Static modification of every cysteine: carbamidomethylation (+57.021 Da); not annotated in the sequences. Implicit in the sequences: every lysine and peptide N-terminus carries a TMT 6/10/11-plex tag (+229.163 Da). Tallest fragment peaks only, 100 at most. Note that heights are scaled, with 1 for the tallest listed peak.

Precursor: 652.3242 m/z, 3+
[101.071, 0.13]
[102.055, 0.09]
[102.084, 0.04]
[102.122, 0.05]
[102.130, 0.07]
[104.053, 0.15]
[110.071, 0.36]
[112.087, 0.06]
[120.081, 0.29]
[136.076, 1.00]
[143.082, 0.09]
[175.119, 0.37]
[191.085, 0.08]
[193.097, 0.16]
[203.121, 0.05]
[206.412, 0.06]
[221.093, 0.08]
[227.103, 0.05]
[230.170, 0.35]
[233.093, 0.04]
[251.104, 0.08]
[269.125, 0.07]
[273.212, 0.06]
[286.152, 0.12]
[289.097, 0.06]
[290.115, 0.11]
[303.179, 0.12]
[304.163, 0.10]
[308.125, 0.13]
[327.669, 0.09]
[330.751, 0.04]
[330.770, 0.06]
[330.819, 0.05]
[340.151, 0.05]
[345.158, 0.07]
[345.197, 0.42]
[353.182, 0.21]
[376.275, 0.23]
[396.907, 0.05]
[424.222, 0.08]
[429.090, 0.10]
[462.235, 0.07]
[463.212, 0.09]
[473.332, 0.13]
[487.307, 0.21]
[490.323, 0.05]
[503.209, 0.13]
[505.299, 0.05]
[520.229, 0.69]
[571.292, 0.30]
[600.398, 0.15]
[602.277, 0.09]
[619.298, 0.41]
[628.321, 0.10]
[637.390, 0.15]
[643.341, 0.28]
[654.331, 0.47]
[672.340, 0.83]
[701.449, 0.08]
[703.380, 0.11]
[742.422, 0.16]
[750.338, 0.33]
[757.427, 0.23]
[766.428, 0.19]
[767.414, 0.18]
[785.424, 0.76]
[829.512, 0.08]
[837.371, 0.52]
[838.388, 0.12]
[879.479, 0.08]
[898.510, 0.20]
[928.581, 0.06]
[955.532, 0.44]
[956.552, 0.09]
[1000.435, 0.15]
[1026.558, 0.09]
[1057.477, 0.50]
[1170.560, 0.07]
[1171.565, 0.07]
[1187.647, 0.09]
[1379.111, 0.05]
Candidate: DPETLLGYSMVGCQR, firm
Modified residues: only the fixed ones | Formula: C80[13C]4H136N21[15N]O27S2 | Calculated mass: 1953.9491 Da | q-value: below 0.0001 | Species: Rattus norvegicus | Measured neutral mass: 1953.951 Da | Residues the ladder does not order: P2-E3
What each peak is:
m/z 175.119: y1
m/z 303.179: y2
m/z 463.212: y3
m/z 520.229: y4
m/z 619.298: y5
m/z 750.338: y6
m/z 837.371: y7
m/z 1000.435: y8
m/z 345.197: b1
m/z 571.292: b3
m/z 672.340: b4
m/z 785.424: b5
m/z 898.510: b6
m/z 955.532: b7
m/z 286.152: y2-NH3
m/z 503.209: y4-NH3
m/z 602.277: y5-NH3
m/z 654.331: b4-H2O
m/z 767.414: b5-H2O
m/z 757.427: a5
m/z 193.097: int GY-CO
m/z 221.093: int GY
m/z 227.103: int PE
m/z 233.093: int YS-H2O
m/z 251.104: int YS
m/z 289.097: int CQ
m/z 290.115: int GYS-H2O
m/z 308.125: int GYS
m/z 101.071: immonium Q
m/z 102.055: immonium E
m/z 104.053: immonium M
m/z 112.087: immonium R-NH3
m/z 136.076: immonium Y
m/z 230.170: tag ion

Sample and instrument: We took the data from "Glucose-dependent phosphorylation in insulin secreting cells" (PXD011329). The sample was prepared from Rattus norvegicus. Experimental condition: strain: INS-1E; material: cell lysate; medium: Krebs-Ringer bicarbonate HEPES buffer; multiplexed conditions: high glucose 16.7 mM and low glucose 2.5 mM at 5, 30 and 60 min. The peptides come from proteins digested with trypsin. The instrument used was LTQ Orbitrap Elite.